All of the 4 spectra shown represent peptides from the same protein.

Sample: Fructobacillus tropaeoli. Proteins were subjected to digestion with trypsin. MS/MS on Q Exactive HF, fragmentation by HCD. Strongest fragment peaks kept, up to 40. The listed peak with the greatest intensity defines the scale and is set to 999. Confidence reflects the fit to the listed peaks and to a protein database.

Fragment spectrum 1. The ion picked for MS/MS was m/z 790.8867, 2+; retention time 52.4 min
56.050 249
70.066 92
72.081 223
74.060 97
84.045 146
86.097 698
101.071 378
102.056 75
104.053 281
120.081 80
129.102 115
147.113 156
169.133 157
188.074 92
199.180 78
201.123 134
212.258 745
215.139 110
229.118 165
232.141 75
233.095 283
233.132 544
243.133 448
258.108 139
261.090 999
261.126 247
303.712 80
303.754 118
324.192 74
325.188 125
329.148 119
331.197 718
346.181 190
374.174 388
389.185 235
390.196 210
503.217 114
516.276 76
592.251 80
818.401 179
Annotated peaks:
ion	m/z
y1	147.113
y3	331.197
y5	516.276
y9	818.401
b2	261.090
b3	374.174
b4	503.217
y1-18	129.102
a2	233.095
a3	346.181
int(EL-28)	215.139
int(EL)	243.133
imm(P)	70.066
imm(T)	74.060
imm(E-18)	84.045
imm(L/I)	86.097
imm(Q)	101.071
imm(E)	102.056
imm(M)	104.053
imm(F)	120.081
Proposed peptide: MELEFLGTGSGQPSK (confidence 99%)

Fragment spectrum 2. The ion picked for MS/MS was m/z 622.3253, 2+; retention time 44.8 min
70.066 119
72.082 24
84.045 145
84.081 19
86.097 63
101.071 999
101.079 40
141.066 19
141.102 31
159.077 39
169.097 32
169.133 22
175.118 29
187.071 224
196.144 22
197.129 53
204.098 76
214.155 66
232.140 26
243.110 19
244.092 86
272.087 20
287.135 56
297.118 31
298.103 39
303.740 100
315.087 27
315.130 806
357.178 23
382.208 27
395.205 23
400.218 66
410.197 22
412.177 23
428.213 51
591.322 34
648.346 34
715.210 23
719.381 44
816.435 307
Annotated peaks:
ion	m/z
y1	175.118
y2	232.140
y3	395.205
y5	591.322
y6	648.346
y7	719.381
y8	816.435
b2	187.071
b3	315.130
b4	428.213
b3-18	297.118
b3-17	298.103
a2	159.077
a3	287.135
a4	400.218
int(PA-28)	141.102
int(PA)	169.097
int(PV-28)	169.133
int(PV)	197.129
int(DQ)	244.092
int(DQI)	357.178
imm(P)	70.066
imm(V)	72.082
imm(Q-17)	84.045
imm(L/I)	86.097
imm(Q)	101.071
Proposed peptide: ADQIPAGPVYGR (confidence 99%)

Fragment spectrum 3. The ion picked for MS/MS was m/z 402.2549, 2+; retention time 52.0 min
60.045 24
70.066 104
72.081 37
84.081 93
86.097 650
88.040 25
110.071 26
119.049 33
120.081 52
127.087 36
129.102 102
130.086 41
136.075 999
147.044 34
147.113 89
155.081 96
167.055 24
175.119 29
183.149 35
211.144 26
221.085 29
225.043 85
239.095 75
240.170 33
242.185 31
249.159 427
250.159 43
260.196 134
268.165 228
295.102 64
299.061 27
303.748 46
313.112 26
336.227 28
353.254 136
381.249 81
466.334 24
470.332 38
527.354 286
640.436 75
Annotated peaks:
ion	m/z
y1	147.113
y2	260.196
y4	470.332
y5	527.354
y6	640.436
y1-18	129.102
y1-17	130.086
y2-18	242.185
a2	249.159
int(GP-28)	127.087
int(GP)	155.081
int(PL-28)	183.149
int(PL)	211.144
int(IGP)	268.165
int(IGPL)	381.249
imm(P)	70.066
imm(K-17)	84.081
imm(L/I)	86.097
imm(Y)	136.075
Proposed peptide: YIGPLLK (confidence 99%)

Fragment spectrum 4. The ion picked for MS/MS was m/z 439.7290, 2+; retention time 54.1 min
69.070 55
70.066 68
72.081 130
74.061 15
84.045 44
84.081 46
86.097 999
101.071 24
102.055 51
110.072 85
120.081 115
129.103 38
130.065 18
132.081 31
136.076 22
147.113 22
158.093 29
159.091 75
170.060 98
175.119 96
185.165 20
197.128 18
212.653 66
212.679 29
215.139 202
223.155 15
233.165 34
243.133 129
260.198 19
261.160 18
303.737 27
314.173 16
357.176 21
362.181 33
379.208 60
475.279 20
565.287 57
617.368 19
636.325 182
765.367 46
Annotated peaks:
ion	m/z
y1	175.119
y3	379.208
y4	565.287
y5	636.325
y6	765.367
b2	243.133
b3	314.173
y1-17	158.093
y3-17	362.181
a2	215.139
imm(E-18)	84.045
imm(L/I)	86.097
imm(E)	102.055
imm(F)	120.081
imm(W)	159.091
Proposed peptide: IEAWGFR (confidence 99%)

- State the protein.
  Ribonuclease Z (rnz, A0A3F3GYU5).

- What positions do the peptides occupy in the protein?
  MELEFLGTGSGQPSK (1-15), IEAWGFR (144-150), ADQIPAGPVYGR (167-178), YIGPLLK (278-284).

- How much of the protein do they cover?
  The coverage comes to 41 of 318 residues, or 13%.